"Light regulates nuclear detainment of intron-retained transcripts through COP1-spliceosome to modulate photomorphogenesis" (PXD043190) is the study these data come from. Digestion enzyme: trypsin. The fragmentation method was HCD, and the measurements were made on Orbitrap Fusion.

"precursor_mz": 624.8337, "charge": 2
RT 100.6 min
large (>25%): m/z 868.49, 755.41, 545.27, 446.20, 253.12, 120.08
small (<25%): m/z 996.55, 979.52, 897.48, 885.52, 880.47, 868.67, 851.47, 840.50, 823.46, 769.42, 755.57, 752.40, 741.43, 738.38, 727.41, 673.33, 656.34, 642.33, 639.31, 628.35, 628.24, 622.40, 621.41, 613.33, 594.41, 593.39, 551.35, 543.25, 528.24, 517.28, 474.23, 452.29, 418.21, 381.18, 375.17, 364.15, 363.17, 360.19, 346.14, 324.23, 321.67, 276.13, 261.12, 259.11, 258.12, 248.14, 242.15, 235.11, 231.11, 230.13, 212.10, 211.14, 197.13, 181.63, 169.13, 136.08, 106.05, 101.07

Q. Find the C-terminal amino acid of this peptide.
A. Serine, i.e. S.

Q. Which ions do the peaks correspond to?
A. 101.07: imm. Q | 106.05: y1 | 120.08: imm. F | 136.08: imm. Y | 169.13: a2 | 197.13: b2 | 211.14: int PL | 235.11: y2-H2O | 242.15: int IQ | 248.14: int QF-CO | 253.12: y2 | 261.12: int PY | 276.13: int QF | 324.23: int PLI | 360.19: b3 | 363.17: y3-H2O | 364.15: y3-NH3 | 375.17: int PYN | 381.18: y3 | 446.20: int PYNA | 452.29: int PLIQ | 474.23: b4 | 517.28: a5 | 528.24: b5-NH3 | 543.25: int PYNAP | 545.27: b5 | 642.33: b6 | 656.34: int PYNAPL | 727.41: a7 | 738.38: b7-NH3 | 755.41: b7 | 840.50: a8 | 851.47: b8-NH3 | 868.49: b8 | 979.52: b9-NH3 | 996.55: b9

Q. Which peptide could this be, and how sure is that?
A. VPYNAPLIQFS, almost certain, 99%

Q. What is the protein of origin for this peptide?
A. Phosphoenolpyruvate carboxylase 2 (PPC2, Q5GM68), residues 271 to 281; it is shared, with other genes numbering 6.

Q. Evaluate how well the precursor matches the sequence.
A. theoretical_mz=624.8348; error=-1.7 ppm.

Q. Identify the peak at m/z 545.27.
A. m/z 545.27: b5, the first 5 residues (VPYNA), charge 1+.